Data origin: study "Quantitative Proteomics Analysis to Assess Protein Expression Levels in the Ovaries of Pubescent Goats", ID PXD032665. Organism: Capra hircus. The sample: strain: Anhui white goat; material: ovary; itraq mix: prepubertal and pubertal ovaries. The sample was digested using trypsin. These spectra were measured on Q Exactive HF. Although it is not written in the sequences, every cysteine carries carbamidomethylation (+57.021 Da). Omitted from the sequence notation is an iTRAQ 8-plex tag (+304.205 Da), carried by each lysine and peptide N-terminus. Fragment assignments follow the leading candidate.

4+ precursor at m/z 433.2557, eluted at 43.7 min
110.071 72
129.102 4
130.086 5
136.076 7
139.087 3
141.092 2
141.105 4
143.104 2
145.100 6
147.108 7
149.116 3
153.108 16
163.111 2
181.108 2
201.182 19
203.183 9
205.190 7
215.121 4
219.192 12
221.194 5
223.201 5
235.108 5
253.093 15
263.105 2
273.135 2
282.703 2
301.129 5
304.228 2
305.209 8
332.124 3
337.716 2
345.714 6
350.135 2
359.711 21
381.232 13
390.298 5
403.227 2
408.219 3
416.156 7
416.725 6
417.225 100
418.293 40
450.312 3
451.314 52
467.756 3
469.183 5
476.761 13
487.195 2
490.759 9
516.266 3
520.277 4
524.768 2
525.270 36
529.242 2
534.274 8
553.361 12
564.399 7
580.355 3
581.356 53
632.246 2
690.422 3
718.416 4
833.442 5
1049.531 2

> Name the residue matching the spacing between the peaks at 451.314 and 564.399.
That is a gap of 113.085, so it matches leucine or isoleucine (L/I) (residue mass 113.084).

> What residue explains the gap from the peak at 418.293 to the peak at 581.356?
The spacing of 163.063 matches tyrosine (Y), whose residue mass is 163.063.

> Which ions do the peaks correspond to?
b4^2 417.225, imm. H 110.071, b2 581.356, y1 451.314, b1 418.293, b6-18^2 525.270, b3^2 359.711, internal HD 253.093, a2 553.361, b5^2 490.759, b6^2 534.274, intact tag 305.209, y2 564.399, internal YHD 416.156, imm. Y 136.076, b4 833.442, internal FS 235.108, internal YH 301.129, a1 390.298, b3 718.416, b4-18^2 408.219, internal DFS-18 332.124, a3 690.422, internal DFS 350.135, internal HDFS 487.195, internal YH-28 273.135, y2^2 282.703, b6-18 1049.531

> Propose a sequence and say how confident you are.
{"LYHDFSVLK": "almost certain"}

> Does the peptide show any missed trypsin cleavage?
There are none.